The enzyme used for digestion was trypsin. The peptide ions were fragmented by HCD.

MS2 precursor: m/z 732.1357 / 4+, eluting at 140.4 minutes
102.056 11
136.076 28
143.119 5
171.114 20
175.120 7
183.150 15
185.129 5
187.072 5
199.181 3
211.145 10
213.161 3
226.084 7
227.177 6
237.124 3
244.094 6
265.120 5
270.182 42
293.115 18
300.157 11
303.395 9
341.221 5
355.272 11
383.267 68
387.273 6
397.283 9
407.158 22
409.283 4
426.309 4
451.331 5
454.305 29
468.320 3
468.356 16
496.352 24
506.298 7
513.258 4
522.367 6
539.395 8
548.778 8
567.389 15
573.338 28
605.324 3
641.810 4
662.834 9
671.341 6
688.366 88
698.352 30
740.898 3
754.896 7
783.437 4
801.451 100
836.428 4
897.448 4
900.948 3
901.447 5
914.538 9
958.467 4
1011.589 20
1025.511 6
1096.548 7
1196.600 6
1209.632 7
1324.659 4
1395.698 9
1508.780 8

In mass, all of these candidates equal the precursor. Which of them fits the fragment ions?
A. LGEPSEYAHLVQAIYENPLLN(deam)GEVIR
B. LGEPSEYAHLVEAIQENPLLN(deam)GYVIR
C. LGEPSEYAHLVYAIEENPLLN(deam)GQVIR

A. Compare the matched b and y ions: 19 for A, 5 for B and 7 for C.

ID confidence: 0.99
Annotated peaks:
y1	175.12
y3	387.27
y5	573.34
y6	688.37
y7	801.45
y8	914.54
y9	1011.59
y9 2+	506.30
b2	171.11
b3	300.16
b11	1196.60
b12	1324.66
b12 2+	662.83
b13	1395.70
b13 2+	698.35
b14	1508.78
b14 2+	754.90
b15 2+	836.43
b16 2+	900.95
y6-NH3	671.34
y7-H2O	783.44
a2	143.12
int. PL-CO	183.15
int. AI	185.13
int. GE	187.07
int. LL-CO	199.18
int. PL	211.15
int. LV	213.16
int. EN-H2O	226.08
int. LL	227.18
int. EN	244.09
int. EY-CO	265.12
int. EY	293.12
int. LVQ	341.22
int. YEN	407.16
immonium E	102.06
immonium Y	136.08
b16 2+ M+1	901.45